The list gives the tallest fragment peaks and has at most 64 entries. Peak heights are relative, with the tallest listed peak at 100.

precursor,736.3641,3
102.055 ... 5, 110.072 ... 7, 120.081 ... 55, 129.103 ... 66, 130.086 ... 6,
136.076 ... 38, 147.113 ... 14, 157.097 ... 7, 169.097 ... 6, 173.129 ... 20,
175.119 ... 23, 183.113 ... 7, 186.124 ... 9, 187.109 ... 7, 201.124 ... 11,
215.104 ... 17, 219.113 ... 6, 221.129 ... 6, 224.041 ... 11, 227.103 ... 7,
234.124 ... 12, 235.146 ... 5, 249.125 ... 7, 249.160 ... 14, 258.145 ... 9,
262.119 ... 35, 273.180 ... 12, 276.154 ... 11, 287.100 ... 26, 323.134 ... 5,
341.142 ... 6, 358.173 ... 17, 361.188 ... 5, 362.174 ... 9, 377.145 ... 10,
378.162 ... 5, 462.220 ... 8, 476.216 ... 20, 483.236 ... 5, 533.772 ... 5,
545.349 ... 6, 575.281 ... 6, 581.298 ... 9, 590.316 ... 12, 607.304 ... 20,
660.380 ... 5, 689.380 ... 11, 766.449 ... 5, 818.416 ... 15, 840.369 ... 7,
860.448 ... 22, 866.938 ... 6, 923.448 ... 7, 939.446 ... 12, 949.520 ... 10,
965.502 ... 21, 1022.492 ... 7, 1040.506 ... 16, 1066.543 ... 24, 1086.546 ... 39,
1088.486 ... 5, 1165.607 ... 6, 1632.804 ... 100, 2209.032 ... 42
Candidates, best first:
  VDFNVPMKDGEVTDDTRIR (90%)
Molecular formula: C93H151N27O33S
Precursor mass error: +0.7 ppm
Matched intensity: 34%
Cleavages seen: 8 of 18
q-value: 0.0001
Neutral mass: 2206.070 Da
Residues whose order the peaks leave open: V1-D2, P6-D9, G10-D14, T16-I18
Fragment matches: 175.119 y1; 545.349 y4; 273.180 y4(2+); 660.380 y5; 581.298 y10(2+); 1632.804 y14; 215.104 b2; 362.174 b3; 476.216 b4; 575.281 b5; 1086.546 y9-H2O; 187.109 a2; 361.188 int. FNV; 377.145 int. DFN; 102.055 E immonium; 120.081 F immonium

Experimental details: Organism(s): Bacillus subtilis subsp. subtilis str. 168. Conditions of this sample: strain: 168. The proteins were cleaved with trypsin. Spectrometer: Q Exactive.